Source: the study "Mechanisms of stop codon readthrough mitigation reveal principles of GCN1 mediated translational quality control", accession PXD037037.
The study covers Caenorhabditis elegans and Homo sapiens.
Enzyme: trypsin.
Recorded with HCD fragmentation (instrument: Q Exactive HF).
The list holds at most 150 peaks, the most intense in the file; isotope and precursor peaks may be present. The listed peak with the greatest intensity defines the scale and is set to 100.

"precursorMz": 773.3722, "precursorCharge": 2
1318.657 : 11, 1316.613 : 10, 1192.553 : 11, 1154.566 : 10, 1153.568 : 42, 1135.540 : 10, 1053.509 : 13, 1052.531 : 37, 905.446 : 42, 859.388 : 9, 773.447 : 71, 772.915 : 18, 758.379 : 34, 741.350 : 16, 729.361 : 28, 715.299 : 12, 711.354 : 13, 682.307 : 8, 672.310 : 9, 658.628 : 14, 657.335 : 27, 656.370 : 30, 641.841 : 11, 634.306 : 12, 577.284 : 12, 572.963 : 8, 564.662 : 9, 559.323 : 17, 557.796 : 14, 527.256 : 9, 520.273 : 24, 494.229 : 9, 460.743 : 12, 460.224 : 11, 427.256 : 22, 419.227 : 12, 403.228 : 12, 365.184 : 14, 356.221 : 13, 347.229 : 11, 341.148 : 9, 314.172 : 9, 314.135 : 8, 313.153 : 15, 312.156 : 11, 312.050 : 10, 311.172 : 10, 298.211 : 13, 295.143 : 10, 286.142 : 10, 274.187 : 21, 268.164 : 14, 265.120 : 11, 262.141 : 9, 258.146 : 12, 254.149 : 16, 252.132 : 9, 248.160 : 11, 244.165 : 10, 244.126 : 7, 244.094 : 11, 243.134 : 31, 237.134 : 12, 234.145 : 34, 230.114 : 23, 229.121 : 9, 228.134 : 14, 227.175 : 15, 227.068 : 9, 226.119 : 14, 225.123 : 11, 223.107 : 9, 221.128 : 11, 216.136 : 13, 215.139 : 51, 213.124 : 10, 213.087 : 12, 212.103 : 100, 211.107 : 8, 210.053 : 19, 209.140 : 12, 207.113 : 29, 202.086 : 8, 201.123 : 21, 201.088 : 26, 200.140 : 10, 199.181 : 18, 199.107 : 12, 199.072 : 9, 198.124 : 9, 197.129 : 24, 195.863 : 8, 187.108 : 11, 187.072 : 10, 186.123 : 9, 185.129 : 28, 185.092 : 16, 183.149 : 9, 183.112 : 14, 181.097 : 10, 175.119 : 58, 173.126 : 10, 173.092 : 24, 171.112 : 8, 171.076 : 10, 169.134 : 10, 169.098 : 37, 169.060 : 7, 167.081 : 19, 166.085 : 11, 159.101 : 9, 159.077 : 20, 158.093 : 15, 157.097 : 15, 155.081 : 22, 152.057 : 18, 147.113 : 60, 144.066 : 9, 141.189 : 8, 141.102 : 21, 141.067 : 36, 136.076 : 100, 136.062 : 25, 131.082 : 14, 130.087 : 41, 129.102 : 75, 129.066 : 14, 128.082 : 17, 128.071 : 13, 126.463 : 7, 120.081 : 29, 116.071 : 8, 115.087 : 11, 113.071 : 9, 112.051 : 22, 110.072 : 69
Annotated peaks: 147.113 [y1 +K]; 234.145 [y2 +S]; 419.227 [y4 +NA]; 520.273 [y5 +T]; 657.335 [y6 +H]; 758.379 [y7 +T]; 905.446 [y8 +F]; 1052.531 [y9 +F]; 1153.568 [y10 +T]; 577.284 [y10²⁺]; 1316.613 [y11 +Y]; 159.077 [b2 +GT]; 230.114 [b3 +A]; 494.229 [b5 +YT]; 129.102 [y1-H2O]; 130.087 [y1-NH3]; 216.136 [y2-H2O]; 741.350 [y7-NH3]; 1135.540 [y10-H2O]; 141.067 [b2-H2O]; 212.103 [b3-H2O]; 131.082 [a2]; 110.072 [immonium H]; 120.081 [immonium F]; 136.076 [immonium Y]; 1154.566 [y10 isotope]
Interpretation: GTAYTFFTHTNASK
Confidence: very strong, 99%
Next best: none found
Chemical formula: C70H100N18O22; Calculated monoisotopic mass: 1544.7260 Da; Mass error: +2.5 ppm; Share of listed intensity explained: 36%; Bond coverage: 11 of 13; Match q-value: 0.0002; Organism: Caenorhabditis elegans; Observed mass: 1544.730 Da; Residues whose order the peaks leave open: G1-T2, N11-A12